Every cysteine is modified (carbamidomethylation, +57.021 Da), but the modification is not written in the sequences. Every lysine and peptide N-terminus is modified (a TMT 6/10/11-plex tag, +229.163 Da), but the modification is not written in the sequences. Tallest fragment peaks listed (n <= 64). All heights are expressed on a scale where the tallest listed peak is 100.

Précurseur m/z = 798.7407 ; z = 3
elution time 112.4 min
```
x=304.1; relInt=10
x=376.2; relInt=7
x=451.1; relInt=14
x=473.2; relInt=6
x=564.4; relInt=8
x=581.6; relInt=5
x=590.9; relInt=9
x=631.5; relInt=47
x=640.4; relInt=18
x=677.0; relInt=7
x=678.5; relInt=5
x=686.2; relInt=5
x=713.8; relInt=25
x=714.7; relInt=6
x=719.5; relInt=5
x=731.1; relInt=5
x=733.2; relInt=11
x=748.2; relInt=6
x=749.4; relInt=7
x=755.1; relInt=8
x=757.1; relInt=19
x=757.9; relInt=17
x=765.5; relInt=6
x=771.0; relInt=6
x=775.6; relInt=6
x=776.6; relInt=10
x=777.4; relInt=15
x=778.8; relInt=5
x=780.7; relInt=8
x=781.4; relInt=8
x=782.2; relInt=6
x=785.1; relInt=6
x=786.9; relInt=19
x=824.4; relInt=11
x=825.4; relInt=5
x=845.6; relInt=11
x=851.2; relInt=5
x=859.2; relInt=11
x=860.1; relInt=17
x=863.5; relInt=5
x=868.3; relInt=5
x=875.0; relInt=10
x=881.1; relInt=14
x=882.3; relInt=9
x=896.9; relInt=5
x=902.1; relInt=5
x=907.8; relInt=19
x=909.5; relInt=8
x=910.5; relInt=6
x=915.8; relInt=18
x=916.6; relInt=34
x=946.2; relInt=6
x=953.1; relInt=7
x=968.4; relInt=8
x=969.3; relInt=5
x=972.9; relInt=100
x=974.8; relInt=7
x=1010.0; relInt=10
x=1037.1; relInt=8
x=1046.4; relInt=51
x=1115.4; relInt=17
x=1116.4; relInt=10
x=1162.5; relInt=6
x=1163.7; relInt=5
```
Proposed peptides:
  IYQGSEADSVFSGFLIFPST 90%
Chemical formula: C109[13C]4H165N22[15N]O34
Calculated monoisotopic mass: 2393.1994 Da
Observed mass: 2393.200 Da
Order not fixed by the main ion series: I1-S9, P18-T20
Marked peaks: 304.1 = y3, 451.1 = y4, 564.4 = y5, 590.9 = b9 2+, 631.5 = b10-H2O 2+, 640.4 = b10 2+, 713.8 = b11 2+, 757.1 = b12 2+, 824.4 = y7, 825.4 = y7 isotope, 859.2 = b14 2+, 863.5 = y8-H2O, 915.8 = b15 2+, 968.4 = y9, 969.3 = y9 isotope, 972.9 = b16 2+, 1046.4 = b17 2+, 1115.4 = y10, 1116.4 = y10 isotope, 1162.5 = b9-H2O

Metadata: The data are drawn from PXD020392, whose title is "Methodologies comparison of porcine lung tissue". The sample derives from Sus scrofa domesticus. Experimental condition: material: lung tissue; tmt mix: control and hydrogen sulfide inhalation lung samples; fraction: fraction 4. The proteins had been digested by trypsin. Instrument and fragmentation method: Orbitrap Fusion Lumos, CID. Low-resolution MS/MS; allow 0.5 m/z on fragment masses.